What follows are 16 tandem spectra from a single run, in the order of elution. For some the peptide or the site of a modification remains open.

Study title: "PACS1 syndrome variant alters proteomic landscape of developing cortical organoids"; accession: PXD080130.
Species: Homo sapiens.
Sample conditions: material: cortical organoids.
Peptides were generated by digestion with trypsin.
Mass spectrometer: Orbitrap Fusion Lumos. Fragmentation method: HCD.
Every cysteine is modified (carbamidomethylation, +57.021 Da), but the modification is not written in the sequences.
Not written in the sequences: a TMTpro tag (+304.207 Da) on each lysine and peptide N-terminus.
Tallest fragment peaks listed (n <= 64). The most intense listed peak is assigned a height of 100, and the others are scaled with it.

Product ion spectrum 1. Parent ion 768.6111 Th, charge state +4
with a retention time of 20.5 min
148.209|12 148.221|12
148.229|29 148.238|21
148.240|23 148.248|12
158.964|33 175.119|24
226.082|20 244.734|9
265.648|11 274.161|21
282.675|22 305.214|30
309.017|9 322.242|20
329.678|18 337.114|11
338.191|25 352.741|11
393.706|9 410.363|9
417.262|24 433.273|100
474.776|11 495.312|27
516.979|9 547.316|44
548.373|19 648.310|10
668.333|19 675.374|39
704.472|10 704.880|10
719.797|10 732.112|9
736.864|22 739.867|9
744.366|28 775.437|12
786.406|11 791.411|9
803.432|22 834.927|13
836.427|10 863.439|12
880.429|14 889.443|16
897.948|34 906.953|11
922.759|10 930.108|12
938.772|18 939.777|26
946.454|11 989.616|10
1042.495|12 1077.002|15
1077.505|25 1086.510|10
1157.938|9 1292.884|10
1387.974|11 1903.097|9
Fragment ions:
- y1, 175.119
- tag ion, 305.214
- y3²⁺, 352.741
- b1, 433.273
- y5²⁺, 495.312
- b2, 547.316
- b3, 675.374
- y3, 704.472
- a4, 775.437
- b4-NH3, 786.406
- y11²⁺, 791.411
- b4, 803.432
- y12²⁺, 834.927
- y13²⁺, 863.439
- y14-H2O²⁺, 897.948
- y14²⁺, 906.953
- y5, 989.616
- y17-H3PO4²⁺, 1042.495
Candidate: QNQQSS(+79.97)SDSGSSSSSEDERPKR
Confidence in the match: long shot
Lower-ranked matches: QNQQSSSDS(+79.97)GSSSSSEDERPKR [long shot]; QNQQS(+79.97)SSDSGSSSSSEDERPKR [long shot]; QNQQSSS(+79.97)DSGSSSSSEDERPKR [long shot]
Organism: Homo sapiens

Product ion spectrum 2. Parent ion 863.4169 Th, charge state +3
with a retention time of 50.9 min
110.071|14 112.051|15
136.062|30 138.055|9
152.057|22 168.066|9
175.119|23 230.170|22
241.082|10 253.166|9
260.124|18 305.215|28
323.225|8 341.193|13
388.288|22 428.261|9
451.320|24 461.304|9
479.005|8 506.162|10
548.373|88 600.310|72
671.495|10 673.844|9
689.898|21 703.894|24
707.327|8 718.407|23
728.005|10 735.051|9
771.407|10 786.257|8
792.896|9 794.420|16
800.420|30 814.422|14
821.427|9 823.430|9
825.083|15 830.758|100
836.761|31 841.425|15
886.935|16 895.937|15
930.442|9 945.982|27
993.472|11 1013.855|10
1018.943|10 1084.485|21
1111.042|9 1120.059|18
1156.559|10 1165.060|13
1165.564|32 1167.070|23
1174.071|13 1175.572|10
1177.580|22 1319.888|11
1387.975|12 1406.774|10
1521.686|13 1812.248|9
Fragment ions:
- Imm-H, 110.071
- y3, 260.124
- tag ion, 305.215
- int. PSR, 341.193
- y6, 600.310
- b11²⁺, 703.894
- b4, 718.407
- prec-H3PO4³⁺, 830.758
- y18-H3PO4²⁺, 886.935
- b16-H3PO4²⁺, 945.982
- y11-H3PO4, 1084.485
- b19-NH3²⁺, 1156.559
- b19²⁺, 1165.060
- b19²⁺ iso1, 1165.564
- b11, 1406.774
Candidate: GNLELRPGGAHPGTCS(+79.97)PSRPGS
Confidence in the match: toss-up

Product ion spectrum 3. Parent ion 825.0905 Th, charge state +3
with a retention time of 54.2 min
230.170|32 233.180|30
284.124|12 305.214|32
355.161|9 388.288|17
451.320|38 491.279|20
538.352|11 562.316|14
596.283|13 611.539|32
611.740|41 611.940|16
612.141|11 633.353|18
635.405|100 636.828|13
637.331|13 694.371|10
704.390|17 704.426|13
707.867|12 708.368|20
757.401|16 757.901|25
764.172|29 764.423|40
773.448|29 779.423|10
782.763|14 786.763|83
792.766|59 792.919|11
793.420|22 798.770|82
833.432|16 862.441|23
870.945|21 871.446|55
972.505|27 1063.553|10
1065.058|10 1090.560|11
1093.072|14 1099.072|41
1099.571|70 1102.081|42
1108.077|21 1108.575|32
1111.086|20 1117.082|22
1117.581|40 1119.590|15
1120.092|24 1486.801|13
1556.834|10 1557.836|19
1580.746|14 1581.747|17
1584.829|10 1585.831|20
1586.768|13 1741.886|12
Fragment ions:
- int. PGE, 284.124
- tag ion, 305.214
- int. PGEA, 355.161
- y1, 451.320
- b2, 491.279
- y2, 538.352
- b3, 562.316
- b4, 633.353
- y3, 635.405
- b10²⁺, 636.828
- b10²⁺ iso1, 637.331
- b5, 704.390
- y4-H3PO4, 704.426
- b12²⁺, 707.867
- b12²⁺ iso1, 708.368
- b13²⁺, 757.401
- b13²⁺ iso1, 757.901
- b14²⁺, 792.919
- b6, 833.432
- b16-H3PO4²⁺, 870.945
- b7-NH3, 972.505
- a14, 1556.834
- b14, 1584.829
Candidate: GEAAAERPGEAAVASS(+79.97)PSK
Confidence in the match: very likely
Organism: Homo sapiens

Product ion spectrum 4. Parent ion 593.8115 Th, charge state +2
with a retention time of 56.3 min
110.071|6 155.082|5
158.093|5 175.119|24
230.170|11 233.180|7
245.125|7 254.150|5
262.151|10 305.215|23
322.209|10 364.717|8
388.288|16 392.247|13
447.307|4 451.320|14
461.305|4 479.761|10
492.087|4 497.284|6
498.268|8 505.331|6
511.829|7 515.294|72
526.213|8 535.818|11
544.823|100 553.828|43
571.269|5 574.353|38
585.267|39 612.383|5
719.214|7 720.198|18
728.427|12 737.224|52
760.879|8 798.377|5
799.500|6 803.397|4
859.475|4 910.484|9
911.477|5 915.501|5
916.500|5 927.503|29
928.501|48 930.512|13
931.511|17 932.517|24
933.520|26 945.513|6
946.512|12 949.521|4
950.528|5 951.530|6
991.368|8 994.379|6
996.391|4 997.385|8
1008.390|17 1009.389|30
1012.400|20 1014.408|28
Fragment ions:
- y1-NH3, 158.093
- y1, 175.119
- y2-NH3, 245.125
- int. PGV, 254.150
- y2, 262.151
- tag ion, 305.215
- b1, 392.247
- y5-H2O, 497.284
- y5-NH3, 498.268
- b2, 505.331
- y5, 515.294
- prec-H3PO4²⁺, 544.823
- b3-H3PO4, 574.353
- b5-H3PO4, 728.427
Candidate: SLS(+79.97)PGVSR
Confidence in the match: near certain
Organism: Homo sapiens

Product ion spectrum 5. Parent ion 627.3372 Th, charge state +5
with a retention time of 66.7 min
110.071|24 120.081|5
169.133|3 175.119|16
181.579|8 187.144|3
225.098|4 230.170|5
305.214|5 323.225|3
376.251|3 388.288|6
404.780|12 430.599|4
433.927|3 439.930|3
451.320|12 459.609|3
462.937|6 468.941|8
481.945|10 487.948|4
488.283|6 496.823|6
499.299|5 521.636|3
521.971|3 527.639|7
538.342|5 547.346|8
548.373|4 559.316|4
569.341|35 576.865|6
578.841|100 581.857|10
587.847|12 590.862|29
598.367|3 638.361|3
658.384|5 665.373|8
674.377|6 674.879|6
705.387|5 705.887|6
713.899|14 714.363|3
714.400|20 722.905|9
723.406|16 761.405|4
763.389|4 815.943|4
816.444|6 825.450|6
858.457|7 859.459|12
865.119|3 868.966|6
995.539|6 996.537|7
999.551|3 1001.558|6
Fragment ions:
- Imm-H, 110.071
- Imm-F, 120.081
- y1, 175.119
- tag ion, 305.214
- b2²⁺, 404.780
- b7³⁺, 439.930
- b8³⁺, 468.941
- b9³⁺, 487.948
- b9³⁺ iso1, 488.283
- b4²⁺, 496.823
- b5-H2O²⁺, 538.342
- b5²⁺, 547.346
- y5, 569.341
- b6-H2O²⁺, 581.857
- b6²⁺, 590.862
- y6-H3PO4, 638.361
- y13-H3PO4²⁺, 665.373
- y14-H3PO4²⁺, 713.899
- y13²⁺, 714.363
- y14-H3PO4²⁺ iso1, 714.400
- b9-NH3²⁺, 722.905
- y16-H3PO4²⁺, 815.943
- y16-H3PO4²⁺ iso1, 816.444
- y17-H3PO4²⁺, 859.459
Candidate: KAPSTSHSGFPPVANGPRS(+79.97)PPSLR
Confidence in the match: near certain
Organism: Homo sapiens

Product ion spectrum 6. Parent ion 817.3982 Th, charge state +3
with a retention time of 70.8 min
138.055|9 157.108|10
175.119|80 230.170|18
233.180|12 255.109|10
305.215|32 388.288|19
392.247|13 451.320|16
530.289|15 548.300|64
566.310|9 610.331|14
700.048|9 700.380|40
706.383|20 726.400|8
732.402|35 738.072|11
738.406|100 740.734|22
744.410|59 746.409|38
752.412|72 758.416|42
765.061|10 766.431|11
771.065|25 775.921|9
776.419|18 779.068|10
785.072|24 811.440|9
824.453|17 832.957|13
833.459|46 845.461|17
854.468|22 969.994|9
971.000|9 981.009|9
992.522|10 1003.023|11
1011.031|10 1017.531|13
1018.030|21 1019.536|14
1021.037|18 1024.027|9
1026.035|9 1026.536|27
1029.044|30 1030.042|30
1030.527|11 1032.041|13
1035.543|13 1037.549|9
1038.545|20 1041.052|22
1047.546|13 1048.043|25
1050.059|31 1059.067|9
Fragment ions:
- y1-H2O, 157.108
- y1, 175.119
- tag ion, 305.215
- b1, 392.247
- b3-H2O, 548.300
- b3, 566.310
- b5-H2O, 744.410
- y6-H2O, 766.431
- b6-H2O, 845.461
- b7, 992.522
- b16-H3PO4²⁺, 1032.041
Candidate: SSSPVTELAS(+79.97)RS(+79.97)PIRQDR
Confidence in the match: likely
Lower-ranked matches: SSSPVT(+79.97)ELASRS(+79.97)PIRQDR [long shot]; SSS(+79.97)PVTELASRS(+79.97)PIRQDR [long shot]

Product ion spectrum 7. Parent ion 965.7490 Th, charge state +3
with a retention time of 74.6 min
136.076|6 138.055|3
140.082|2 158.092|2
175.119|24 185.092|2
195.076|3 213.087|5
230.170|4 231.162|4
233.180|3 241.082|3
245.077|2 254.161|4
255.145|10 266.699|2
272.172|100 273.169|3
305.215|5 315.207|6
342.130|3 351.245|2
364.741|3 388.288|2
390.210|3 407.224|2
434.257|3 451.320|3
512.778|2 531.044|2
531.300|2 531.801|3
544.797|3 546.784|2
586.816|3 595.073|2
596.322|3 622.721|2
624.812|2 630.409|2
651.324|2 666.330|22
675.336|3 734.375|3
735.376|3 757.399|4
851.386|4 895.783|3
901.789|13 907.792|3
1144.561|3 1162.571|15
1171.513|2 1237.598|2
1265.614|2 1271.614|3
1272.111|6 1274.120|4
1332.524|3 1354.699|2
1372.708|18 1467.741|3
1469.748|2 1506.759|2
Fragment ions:
- Imm-Y, 136.076
- y1-NH3, 158.092
- y1, 175.119
- int. PD-CO, 185.092
- int. PD, 213.087
- b1²⁺, 231.162
- int. DE, 245.077
- y2-H2O, 254.161
- y2-NH3, 255.145
- y2, 272.172
- tag ion, 305.215
- b3-H3PO4²⁺, 315.207
- int. PDE, 342.130
- b4-H3PO4²⁺, 364.741
- b7-H3PO4²⁺, 544.797
Candidate: RVS(+79.97)VCAETYNPDEEEEDTDPR
Confidence in the match: very likely
Organism: Homo sapiens

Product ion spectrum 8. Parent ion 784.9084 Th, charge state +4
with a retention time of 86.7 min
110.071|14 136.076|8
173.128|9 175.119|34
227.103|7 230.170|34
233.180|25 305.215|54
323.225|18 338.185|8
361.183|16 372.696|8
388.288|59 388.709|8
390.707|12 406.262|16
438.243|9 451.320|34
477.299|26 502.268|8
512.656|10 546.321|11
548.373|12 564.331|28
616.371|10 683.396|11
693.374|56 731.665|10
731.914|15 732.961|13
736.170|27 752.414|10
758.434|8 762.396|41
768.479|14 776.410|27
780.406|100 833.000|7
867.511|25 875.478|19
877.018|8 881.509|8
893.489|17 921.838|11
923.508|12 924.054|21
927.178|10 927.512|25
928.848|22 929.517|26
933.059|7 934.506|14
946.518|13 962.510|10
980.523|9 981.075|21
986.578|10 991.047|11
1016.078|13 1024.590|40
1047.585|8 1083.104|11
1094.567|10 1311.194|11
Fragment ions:
- y1, 175.119
- tag ion, 305.215
- y3, 361.183
- b1, 406.262
- b2, 477.299
- b3-H2O, 546.321
- b3, 564.331
- b4, 693.374
- y8-H3PO4²⁺, 732.961
- a5, 752.414
- b5-H2O, 762.396
- y9-H3PO4²⁺, 768.479
- b5, 780.406
- y10-H3PO4²⁺, 833.000
- b6-H2O, 875.478
- b6, 893.489
- b7-H2O, 962.510
- b7, 980.523
- b8, 1094.567
Candidate: TASESISNLS(+79.97)EAGS(+79.97)IKKGER
Confidence in the match: near certain
Organism: Homo sapiens

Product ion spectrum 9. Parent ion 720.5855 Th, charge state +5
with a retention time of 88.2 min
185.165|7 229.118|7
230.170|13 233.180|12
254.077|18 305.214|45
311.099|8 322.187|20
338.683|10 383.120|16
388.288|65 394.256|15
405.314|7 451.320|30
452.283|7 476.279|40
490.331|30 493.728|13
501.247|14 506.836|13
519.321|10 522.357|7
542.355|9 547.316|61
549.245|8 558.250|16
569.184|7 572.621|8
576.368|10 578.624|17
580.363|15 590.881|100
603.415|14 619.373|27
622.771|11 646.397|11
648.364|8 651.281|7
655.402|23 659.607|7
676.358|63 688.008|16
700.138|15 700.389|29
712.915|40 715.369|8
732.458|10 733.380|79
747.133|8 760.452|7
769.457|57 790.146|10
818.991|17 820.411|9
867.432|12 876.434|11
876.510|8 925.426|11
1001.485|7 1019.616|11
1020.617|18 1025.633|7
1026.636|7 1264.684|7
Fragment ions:
- int. ID, 229.118
- tag ion, 305.214
- y5³⁺, 394.256
- y1, 451.320
- b2, 476.279
- int. GK, 490.331
- y3²⁺, 506.836
- a3, 519.321
- y4²⁺, 542.355
- b3, 547.316
- y2, 580.363
- y5²⁺, 590.881
- int. GKL, 603.415
- int. EGK, 619.373
- y6-H2O²⁺, 646.397
- a4, 648.364
- y6²⁺, 655.402
- b4, 676.358
- y7²⁺, 712.915
- b5-H2O, 715.369
- int. EGKL, 732.458
- b5, 733.380
- y12³⁺, 747.133
- y8-H2O²⁺, 760.452
- y8²⁺, 769.457
- y13³⁺, 790.146
- y9²⁺, 818.991
- b6, 820.411
- b12-H3PO4²⁺, 876.434
- b12²⁺, 925.426
Candidate: GNAEGSS(+79.97)DEEGKLVIDEPAKEK
Confidence in the match: very likely
Organism: Homo sapiens

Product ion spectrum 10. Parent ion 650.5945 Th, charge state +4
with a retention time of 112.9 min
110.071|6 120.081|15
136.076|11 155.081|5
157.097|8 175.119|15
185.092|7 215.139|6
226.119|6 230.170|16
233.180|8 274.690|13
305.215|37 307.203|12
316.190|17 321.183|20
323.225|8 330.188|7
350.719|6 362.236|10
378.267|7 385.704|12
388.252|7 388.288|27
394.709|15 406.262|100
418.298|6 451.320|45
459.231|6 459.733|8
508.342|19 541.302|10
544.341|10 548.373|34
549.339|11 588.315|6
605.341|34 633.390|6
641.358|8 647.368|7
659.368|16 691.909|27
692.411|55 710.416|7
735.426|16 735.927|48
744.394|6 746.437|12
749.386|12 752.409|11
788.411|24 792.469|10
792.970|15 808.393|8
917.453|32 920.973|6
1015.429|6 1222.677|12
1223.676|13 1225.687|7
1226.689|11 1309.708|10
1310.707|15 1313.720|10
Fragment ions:
- Imm-H, 110.071
- Imm-Y, 136.076
- y2²⁺, 274.690
- tag ion, 305.215
- b1, 418.298
- y1, 451.320
- b7²⁺, 541.302
- y2, 548.373
- b3, 647.368
- b4, 746.437
- b11-H3PO4²⁺, 749.386
- b14-H3PO4²⁺, 920.973
Candidate: LDNVPHTPSS(+79.97)YIETLPK
Confidence in the match: long shot
Lower-ranked matches: LDNVPHTPS(+79.97)SYIETLPK [long shot]; LDNVPHT(+79.97)PSSYIETLPK [long shot]; LDNVPHTPSSYIET(+79.97)LPK [long shot]
Organism: Homo sapiens

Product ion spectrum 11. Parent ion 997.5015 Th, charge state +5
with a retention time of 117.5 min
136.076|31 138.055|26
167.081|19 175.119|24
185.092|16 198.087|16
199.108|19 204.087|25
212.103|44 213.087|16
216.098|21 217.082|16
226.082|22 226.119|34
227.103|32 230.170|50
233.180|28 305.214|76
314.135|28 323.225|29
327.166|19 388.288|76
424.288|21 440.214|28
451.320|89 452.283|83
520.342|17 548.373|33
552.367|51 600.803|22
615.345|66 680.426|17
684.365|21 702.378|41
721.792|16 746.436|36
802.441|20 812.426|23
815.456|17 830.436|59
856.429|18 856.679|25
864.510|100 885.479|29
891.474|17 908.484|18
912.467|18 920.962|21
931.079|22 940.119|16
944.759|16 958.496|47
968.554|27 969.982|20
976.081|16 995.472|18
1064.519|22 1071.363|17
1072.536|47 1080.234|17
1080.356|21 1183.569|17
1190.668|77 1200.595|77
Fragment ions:
- Imm-Y, 136.076
- int. PS-H2O, 167.081
- int. PS, 185.092
- int. SQ-H2O, 198.087
- int. TP, 199.108
- int. PN, 212.103
- int. SQ, 216.098
- int. DT, 217.082
- int. QP, 226.119
- int. PE, 227.103
- tag ion, 305.214
- int. PES, 314.135
- int. PQT, 327.166
- a1, 424.288
- int. PNLD, 440.214
- y1, 451.320
- b1, 452.283
- int. SK, 520.342
- y2, 552.367
- b2, 615.345
- y3, 680.426
- b3-H2O, 684.365
- b3, 702.378
- int. PESK, 746.436
- a4, 802.441
- b4-H2O, 812.426
- b4, 830.436
- y5, 864.510
- b5, 958.496
- y12²⁺, 968.554
- b6, 1072.536
- b7-NH3, 1183.569
- y8, 1190.668
- b7, 1200.595
Candidate: FYSQQNQPNLDTQSGPESLLNSQS(+79.97)PESKPQTPSQTK
Confidence in the match: toss-up
Lower-ranked matches: FYSQQNQPNLDTQSGPESLLNS(+79.97)QSPESKPQTPSQTK [long shot]; FYSQQNQPNLDTQS(+79.97)GPESLLNSQSPESKPQTPSQTK [long shot]; FYSQQNQPNLDTQSGPES(+79.97)LLNSQSPESKPQTPSQTK [long shot]

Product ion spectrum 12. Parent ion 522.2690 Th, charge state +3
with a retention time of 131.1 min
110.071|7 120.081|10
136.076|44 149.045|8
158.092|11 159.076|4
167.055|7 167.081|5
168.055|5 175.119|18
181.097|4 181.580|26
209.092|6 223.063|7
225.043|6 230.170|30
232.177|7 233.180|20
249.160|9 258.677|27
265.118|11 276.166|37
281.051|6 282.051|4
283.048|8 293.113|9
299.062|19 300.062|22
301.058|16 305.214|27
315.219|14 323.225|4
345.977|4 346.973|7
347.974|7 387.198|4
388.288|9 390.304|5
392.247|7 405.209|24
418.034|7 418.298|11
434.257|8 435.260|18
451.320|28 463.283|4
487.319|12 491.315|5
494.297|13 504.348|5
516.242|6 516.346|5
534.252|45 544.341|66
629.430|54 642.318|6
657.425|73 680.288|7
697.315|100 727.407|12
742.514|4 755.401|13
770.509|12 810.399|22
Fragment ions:
- Imm-Y, 136.076
- y1-NH3, 158.092
- y1, 175.119
- int. YE-CO, 265.118
- y2, 276.166
- int. YE, 293.113
- tag ion, 305.214
- y3-H2O, 387.198
- a1, 390.304
- y3, 405.209
- b1, 418.298
- b2-H3PO4, 487.319
- y4-H2O, 516.242
- y4, 534.252
- b3-H3PO4, 544.341
- b3, 642.318
- b4-H3PO4, 657.425
- y5-NH3, 680.288
- y5, 697.315
- a4, 727.407
- b4, 755.401
- b5-H3PO4, 770.509
- y6, 810.399
Candidate: IS(+79.97)GLIYEETR
Confidence in the match: near certain
Organism: Homo sapiens

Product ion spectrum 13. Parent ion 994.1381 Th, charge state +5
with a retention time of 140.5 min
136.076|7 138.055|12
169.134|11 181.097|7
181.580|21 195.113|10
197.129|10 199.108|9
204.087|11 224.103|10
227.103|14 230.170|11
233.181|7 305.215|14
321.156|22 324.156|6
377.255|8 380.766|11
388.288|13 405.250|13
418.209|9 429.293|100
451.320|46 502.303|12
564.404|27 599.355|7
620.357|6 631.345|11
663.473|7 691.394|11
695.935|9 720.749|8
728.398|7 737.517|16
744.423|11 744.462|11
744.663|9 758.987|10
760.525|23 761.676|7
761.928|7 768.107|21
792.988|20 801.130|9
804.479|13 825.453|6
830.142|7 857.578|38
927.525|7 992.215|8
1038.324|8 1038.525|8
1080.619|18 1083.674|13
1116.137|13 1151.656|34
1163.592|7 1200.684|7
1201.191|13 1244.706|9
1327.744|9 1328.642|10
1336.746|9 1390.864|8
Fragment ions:
- Imm-Y, 136.076
- int. PV-CO, 169.134
- int. PP, 195.113
- int. PV, 197.129
- int. PE-CO, 199.108
- int. PE, 227.103
- tag ion, 305.215
- int. PEP, 324.156
- y4²⁺, 380.766
- int. PPPL, 405.250
- y5²⁺, 429.293
- y1, 451.320
- int. PPPPL, 502.303
- y2, 564.404
- int. PPPPPL, 599.355
- int. PPPLPE, 631.345
- y3, 663.473
- y10²⁺, 695.935
- b11³⁺, 720.749
- b1, 737.517
- b12³⁺, 744.423
- y11²⁺, 744.462
- b5²⁺, 758.987
- y4, 760.525
- b13³⁺, 768.107
- y12²⁺, 792.988
- b14³⁺, 801.130
- b15³⁺, 830.142
- y5, 857.578
- b11²⁺, 1080.619
- y7, 1083.674
- b12²⁺, 1116.137
- b13²⁺, 1151.656
- b14²⁺, 1201.191
- b15²⁺, 1244.706
- b17-H3PO4²⁺, 1336.746
- y10, 1390.864
Candidate: KPSKYPLCSADAAVSTT(+79.97)PPGS(+79.97)PPPPPPLPEPPVLK
Confidence in the match: likely
Lower-ranked matches: KPSKYPLCSADAAVST(+79.97)TPPGS(+79.97)PPPPPPLPEPPVLK [long shot]
Organism: Homo sapiens

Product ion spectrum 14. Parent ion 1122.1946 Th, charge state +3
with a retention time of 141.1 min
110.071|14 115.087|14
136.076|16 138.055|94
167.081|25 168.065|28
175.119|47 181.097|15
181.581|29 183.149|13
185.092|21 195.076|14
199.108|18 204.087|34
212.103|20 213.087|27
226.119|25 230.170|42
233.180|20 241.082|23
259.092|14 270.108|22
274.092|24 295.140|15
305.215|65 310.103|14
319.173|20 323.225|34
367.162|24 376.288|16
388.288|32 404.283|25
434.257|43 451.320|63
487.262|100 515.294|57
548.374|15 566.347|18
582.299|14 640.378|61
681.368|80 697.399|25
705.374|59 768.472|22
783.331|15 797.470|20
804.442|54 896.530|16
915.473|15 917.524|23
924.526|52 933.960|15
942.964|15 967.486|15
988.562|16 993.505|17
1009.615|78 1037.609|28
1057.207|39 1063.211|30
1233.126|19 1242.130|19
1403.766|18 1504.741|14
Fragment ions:
- y1, 175.119
- tag ion, 305.215
- y3, 319.173
- b1, 434.257
- y5, 515.294
- y7-H3PO4, 681.368
- b4, 705.374
- b5, 804.442
- b6, 917.524
- b7, 988.562
Candidate: EVGDVIALS(+79.97)DITSSGAADRSQEPS(+79.97)PVGSR
Confidence in the match: toss-up
Lower-ranked matches: EVGDVIALSDITSSGAADRS(+79.97)QEPS(+79.97)PVGSR [long shot]; EVGDVIALSDITS(+79.97)SGAADRSQEPS(+79.97)PVGSR [long shot]; EVGDVIALSDITSS(+79.97)GAADRSQEPS(+79.97)PVGSR [long shot]
Organism: Homo sapiens

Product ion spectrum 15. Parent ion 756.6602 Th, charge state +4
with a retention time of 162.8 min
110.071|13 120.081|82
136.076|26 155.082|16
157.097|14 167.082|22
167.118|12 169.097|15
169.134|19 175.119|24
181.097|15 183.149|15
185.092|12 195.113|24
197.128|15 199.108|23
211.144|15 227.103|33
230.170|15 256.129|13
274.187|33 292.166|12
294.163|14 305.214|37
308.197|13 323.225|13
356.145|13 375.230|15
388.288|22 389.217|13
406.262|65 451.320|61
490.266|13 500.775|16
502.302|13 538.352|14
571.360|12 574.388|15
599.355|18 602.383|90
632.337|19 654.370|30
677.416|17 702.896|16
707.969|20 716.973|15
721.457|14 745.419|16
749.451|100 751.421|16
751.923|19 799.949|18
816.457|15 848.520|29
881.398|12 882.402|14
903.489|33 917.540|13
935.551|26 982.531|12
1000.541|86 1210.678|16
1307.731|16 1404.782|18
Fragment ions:
- Imm-F, 120.081
- int. SP-CO, 157.097
- int. SP-H2O, 167.082
- int. PP-CO, 167.118
- int. PV-CO, 169.134
- y1, 175.119
- int. PT-H2O, 181.097
- int. PL-CO, 183.149
- int. SP, 185.092
- int. PP, 195.113
- int. PV, 197.128
- int. PT, 199.108
- int. PL, 211.144
- int. PSA, 256.129
- int. PPP, 292.166
- tag ion, 305.214
- int. PPL, 308.197
- int. PPPP, 389.217
- b1, 406.262
- int. PTPPP, 490.266
- y10-H3PO4²⁺, 500.775
- int. PPPPL, 502.302
- a3, 574.388
- int. PPPPPL, 599.355
- b3, 602.383
- y6-H3PO4, 632.337
- y13-H3PO4²⁺, 654.370
- y14-H3PO4²⁺, 702.896
- a4, 721.457
- y7-H3PO4, 745.419
- b4, 749.451
- y15-H3PO4²⁺, 751.421
- y15-H3PO4²⁺ iso1, 751.923
- y16-H3PO4²⁺, 799.949
- y8-H3PO4, 816.457
- b5, 848.520
- y9-H3PO4, 903.489
- b6-H2O, 917.540
- b6, 935.551
- y10-H3PO4, 1000.541
- y12-H3PO4, 1210.678
- y13-H3PO4, 1307.731
- y14-H3PO4, 1404.782
Candidate: TPVFVSPTPPPPPPPLPSALSTS(+79.97)SLR
Confidence in the match: long shot
Lower-ranked matches: TPVFVSPTPPPPPPPLPSALS(+79.97)TSSLR [long shot]; TPVFVSPTPPPPPPPLPSALST(+79.97)SSLR [long shot]; TPVFVSPTPPPPPPPLPSALSTSS(+79.97)LR [long shot]
Organism: Homo sapiens

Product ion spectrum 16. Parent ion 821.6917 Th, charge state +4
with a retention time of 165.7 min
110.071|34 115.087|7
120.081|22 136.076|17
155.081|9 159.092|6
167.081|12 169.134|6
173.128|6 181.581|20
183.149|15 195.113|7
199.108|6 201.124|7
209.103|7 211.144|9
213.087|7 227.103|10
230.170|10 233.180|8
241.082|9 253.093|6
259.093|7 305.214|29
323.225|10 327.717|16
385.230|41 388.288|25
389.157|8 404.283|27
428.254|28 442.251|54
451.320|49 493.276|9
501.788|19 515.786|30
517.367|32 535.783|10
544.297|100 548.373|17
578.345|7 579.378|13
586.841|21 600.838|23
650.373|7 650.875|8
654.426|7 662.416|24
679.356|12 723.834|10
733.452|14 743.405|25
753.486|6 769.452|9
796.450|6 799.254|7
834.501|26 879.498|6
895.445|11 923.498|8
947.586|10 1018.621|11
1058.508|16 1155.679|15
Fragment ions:
- Imm-H, 110.071
- Imm-F, 120.081
- int. TV-CO, 173.128
- int. TV, 201.124
- int. HA, 209.103
- int. HD, 253.093
- tag ion, 305.214
- b3²⁺, 327.717
- b4²⁺, 385.230
- b1, 404.283
- b5²⁺, 442.251
- y1, 451.320
- b6²⁺, 515.786
- b2, 517.367
- b7-NH3²⁺, 535.783
- b7²⁺, 544.297
- y8-H3PO4²⁺, 578.345
- y2, 579.378
- b8²⁺, 600.838
- b9²⁺, 650.373
- b9²⁺ iso1, 650.875
- b3, 654.426
- y3-H3PO4, 662.416
- y4-H3PO4, 733.452
- b11²⁺, 743.405
- b4, 769.452
- y5-H3PO4, 834.501
- y14-H3PO4²⁺, 879.498
- y6-H3PO4, 947.586
- y7-H3PO4, 1018.621
- y8-H3PO4, 1155.679
Candidate: VIHDNFGIVEGLMTTVHAITAT(+79.97)QK
Confidence in the match: near certain
Organism: Homo sapiens